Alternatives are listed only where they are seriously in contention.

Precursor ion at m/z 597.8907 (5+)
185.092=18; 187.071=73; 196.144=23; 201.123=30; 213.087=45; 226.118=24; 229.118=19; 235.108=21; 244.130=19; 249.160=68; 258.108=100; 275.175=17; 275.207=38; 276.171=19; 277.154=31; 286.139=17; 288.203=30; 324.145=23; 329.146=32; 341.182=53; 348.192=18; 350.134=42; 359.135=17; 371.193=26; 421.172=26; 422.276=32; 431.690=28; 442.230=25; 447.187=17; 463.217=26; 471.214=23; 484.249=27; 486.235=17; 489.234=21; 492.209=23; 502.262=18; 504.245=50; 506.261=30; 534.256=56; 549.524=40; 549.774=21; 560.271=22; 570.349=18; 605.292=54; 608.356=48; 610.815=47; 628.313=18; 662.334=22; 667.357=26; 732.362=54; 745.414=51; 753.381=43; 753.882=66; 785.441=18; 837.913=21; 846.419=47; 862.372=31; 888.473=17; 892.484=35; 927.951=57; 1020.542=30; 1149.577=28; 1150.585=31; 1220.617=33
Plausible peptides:
* LYADAAADPDKYWGDLAEQFHWFKK	99%
PTMs: none
Molecular formula: C142H193N33O39
Calculated monoisotopic mass: 2984.4133 Da
Mass error: +1.3 ppm
Intensity explained: 78%
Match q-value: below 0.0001
Protein's organism: Chlorobaculum tepidum
Precursor neutral mass: 2984.417 Da
Annotated peaks: 258.108 int EQ; 187.071 int AD; 249.160 a(2); 753.882 y(12)++ isotope; 927.951 y(14)++; 534.256 b(5); 732.362 y(17)+++; 605.292 b(6); 341.182 int PDK; 745.414 y(5); 504.245 int PDKY; 608.356 y(4); 610.815 y(9)++; 846.419 y(13)++; 213.087 int DP; 753.381 y(12)++; 350.134 int YAD; 275.207 y(2); 892.484 y(6); 1220.617 y(9); 329.146 int AEQ; 422.276 y(3); 1150.585 y(8) isotope; 277.154 b(2); 506.261 a(5); 1020.542 y(7); 201.123 int DL-CO; 1149.577 y(8); 667.357 y(10)++; 463.217 b(4); 421.172 int YADA; 442.230 int LAEQ; 324.145 int HW; 471.214 int FHW; 235.108 int YA; 837.913 y(13)-NH3++; 244.130 int DK; 229.118 int DL; 276.171 int FK; 502.262 y(7)-NH3++; 348.192 b(3); 185.092 int DP-CO; 359.135 int WGD; 286.139 int GDL

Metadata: Sample: Chlorobaculum tepidum TLS. Sample conditions: material: whole cell lysate; time: 20 hours post incubation. Proteins were proteolysed with trypsin. Fragmentation was done with HCD.